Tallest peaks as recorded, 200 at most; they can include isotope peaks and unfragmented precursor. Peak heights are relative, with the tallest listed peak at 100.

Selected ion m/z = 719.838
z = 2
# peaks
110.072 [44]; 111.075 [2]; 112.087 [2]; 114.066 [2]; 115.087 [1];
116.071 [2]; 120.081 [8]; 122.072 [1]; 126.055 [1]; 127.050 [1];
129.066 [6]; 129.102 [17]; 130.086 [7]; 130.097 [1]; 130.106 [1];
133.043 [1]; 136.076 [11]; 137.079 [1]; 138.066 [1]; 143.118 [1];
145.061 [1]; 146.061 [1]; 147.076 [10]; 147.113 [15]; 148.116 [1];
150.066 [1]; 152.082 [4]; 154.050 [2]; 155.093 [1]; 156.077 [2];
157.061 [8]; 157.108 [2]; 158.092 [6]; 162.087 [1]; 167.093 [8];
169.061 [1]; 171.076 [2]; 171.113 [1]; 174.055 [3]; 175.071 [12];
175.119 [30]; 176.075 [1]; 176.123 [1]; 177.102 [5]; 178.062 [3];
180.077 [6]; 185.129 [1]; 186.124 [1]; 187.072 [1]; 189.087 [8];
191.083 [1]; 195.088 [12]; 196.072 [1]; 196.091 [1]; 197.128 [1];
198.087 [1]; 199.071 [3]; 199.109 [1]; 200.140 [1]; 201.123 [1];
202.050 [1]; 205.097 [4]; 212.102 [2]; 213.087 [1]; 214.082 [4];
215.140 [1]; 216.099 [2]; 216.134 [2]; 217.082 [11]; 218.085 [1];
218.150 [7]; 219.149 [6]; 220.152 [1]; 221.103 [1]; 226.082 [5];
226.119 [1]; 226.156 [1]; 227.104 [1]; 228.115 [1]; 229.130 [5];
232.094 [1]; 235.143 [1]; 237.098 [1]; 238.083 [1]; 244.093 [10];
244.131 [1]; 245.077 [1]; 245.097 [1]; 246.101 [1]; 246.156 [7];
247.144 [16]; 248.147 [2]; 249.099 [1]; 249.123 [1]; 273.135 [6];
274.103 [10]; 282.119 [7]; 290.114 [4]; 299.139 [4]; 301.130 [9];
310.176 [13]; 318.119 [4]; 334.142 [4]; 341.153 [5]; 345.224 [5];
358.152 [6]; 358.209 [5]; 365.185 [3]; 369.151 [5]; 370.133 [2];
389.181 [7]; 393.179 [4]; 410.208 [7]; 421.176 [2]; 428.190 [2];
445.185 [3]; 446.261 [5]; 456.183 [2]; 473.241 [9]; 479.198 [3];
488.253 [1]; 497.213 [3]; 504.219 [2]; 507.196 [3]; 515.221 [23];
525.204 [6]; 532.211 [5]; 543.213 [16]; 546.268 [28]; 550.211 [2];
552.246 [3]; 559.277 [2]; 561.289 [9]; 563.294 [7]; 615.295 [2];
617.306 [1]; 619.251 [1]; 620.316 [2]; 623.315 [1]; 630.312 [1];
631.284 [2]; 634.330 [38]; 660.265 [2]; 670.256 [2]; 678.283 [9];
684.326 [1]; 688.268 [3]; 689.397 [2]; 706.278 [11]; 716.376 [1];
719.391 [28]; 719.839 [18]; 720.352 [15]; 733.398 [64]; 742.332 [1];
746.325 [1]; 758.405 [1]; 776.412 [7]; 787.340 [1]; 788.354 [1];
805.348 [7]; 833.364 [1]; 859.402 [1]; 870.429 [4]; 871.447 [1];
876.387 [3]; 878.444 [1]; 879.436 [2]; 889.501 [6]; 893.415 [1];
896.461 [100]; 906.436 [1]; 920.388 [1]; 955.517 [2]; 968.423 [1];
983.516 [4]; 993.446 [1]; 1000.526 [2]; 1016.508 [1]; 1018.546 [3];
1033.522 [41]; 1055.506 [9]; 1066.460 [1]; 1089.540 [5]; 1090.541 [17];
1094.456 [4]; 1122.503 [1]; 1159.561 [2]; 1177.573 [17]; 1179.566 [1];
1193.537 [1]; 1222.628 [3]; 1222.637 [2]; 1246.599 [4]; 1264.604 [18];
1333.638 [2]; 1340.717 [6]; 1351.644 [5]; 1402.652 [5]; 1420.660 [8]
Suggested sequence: SSSSGHYVAW[+31.9898]VAR (90%)
Modifications: dioxidation on W10 | Calculated mass: 1437.6637 Da | Explained intensity: 61% | Bond coverage: 12 of 12 | Stretches of unproven order: none
Labelled peaks: imm(H) at 110.072, imm(H) 13C at 111.075, imm(R-NH3) at 112.087, SG-H2O internal at 127.050, imm(Y) at 136.076, imm(Y) 13C at 137.079, VA-CO internal at 143.118, SG internal at 145.061, a2 at 147.076, b2-H2O at 157.061, y1-H2O at 157.108, y1-NH3 at 158.092, GH-CO internal at 167.093, VA internal at 171.113, b2 at 175.071, y1 at 175.119, b2 13C at 176.075, y1 13C at 176.123, GH internal at 195.088, GH internal 13C at 196.091, SSG-H2O internal at 214.082, y2-NH3 at 229.130, SSG internal at 232.094, b3-H2O at 244.093, b3-H2O 13C at 245.097, y2 at 246.156, HY-CO internal at 273.135, SGH internal at 282.119, AW[+31.9898] internal at 290.114, HY internal at 301.130, y3 at 345.224, GHY internal at 358.152, SSGH internal at 369.151, VAW[+31.9898] internal at 389.181, SGHY internal at 445.185, VAW[+31.9898]V internal at 488.253, a6 at 515.221, b6-H2O at 525.204, b6 at 543.213, y4-NH3 at 546.268, YVAW[+31.9898] internal at 552.246, y4 at 563.294, y5-NH3 at 617.306, y5 at 634.330, a7 at 678.283, b7-H2O at 688.268, b7 at 706.278, y6-NH3 at 716.376, prec²⁺ at 719.839, y6 at 733.398, b8-H2O at 787.340, b8 at 805.348, b9 at 876.387, y7-NH3 at 879.436, y7 at 896.461, y8 at 1033.522, a10 at 1066.460, y9 at 1090.541, b10 at 1094.456, y10-H2O at 1159.561, y10 at 1177.573, y11-H2O at 1246.599, y11 at 1264.604, y12-H2O at 1333.638, y12 at 1351.644

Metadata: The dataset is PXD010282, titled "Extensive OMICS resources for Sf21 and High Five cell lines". Species listed for the study: Spodoptera frugiperda and Trichoplusia ni. Sample details: strain: Sf21; material: cells; extract: tryptic peptides, high pH reversed-phase prefractionated; method: MaxQuant Andromeda peak list, HCD FTMS. The peptides come from proteins digested with trypsin. Where isotope peaks gave a fragment's charge, it was converted to its singly charged m/z.